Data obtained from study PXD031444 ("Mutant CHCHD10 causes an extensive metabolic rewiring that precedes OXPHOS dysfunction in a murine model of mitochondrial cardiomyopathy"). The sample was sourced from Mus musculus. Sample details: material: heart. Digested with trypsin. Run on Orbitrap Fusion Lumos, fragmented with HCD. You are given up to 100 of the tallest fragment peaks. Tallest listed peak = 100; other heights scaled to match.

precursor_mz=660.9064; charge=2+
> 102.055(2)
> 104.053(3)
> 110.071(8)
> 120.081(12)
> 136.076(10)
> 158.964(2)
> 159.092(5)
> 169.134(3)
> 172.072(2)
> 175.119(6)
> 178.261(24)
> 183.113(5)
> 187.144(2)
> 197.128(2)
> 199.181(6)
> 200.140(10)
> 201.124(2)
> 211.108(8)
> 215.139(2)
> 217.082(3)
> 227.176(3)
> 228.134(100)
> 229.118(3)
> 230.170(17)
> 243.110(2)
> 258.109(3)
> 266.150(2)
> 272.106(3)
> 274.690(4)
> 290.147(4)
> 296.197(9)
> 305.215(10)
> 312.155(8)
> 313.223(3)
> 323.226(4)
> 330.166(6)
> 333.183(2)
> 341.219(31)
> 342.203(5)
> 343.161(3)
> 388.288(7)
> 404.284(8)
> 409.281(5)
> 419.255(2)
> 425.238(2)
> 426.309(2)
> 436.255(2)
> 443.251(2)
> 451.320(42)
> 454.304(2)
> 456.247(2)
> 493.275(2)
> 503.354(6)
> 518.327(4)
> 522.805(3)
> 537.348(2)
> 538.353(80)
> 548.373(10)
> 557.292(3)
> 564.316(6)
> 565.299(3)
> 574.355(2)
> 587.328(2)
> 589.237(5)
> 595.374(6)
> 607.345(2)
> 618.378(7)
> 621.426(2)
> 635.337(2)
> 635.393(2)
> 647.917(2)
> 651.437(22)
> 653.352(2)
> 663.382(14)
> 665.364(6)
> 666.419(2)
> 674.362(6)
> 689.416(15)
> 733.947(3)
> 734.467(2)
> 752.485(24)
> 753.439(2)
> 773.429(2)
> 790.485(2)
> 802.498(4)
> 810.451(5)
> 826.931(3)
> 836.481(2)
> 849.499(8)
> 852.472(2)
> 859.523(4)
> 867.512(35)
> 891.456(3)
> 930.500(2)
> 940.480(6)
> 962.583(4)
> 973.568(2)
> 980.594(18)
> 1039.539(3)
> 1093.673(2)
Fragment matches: 183.113 -> int LS-H2O; 187.144 -> int TL-CO; 197.128 -> int TL-H2O; 199.181 -> int IL-CO; 200.140 -> a2; 201.124 -> int LS; 211.108 -> b2-NH3; 215.139 -> int TL; 217.082 -> int DT; 227.176 -> int IL; 228.134 -> b2; 229.118 -> int LD; 305.215 -> cleaved tag; 312.155 -> int LDT-H2O; 313.223 -> a3; 330.166 -> int LDT; 341.219 -> b3; 342.203 -> int ILD; 426.309 -> a4; 443.251 -> int ILDT; 451.320 -> y1; 454.304 -> b4; 456.247 -> int NILD; 538.353 -> y2; 651.437 -> y3; 653.352 -> b6-NH3; 734.467 -> y4-H2O; 752.485 -> y4; 849.499 -> y5-H2O; 867.512 -> y5; 962.583 -> y6-H2O; 980.594 -> y6; 1093.673 -> y7
Leading candidate: LNILDTLSK(+304.21) (99%)
Mods: a TMTpro tag on K9; Calculated mass: 1319.7985 Da; Share of listed intensity explained: 59%; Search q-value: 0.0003; Precursor neutral mass: 1319.798 Da; Order not shown by the fragments: L1-N2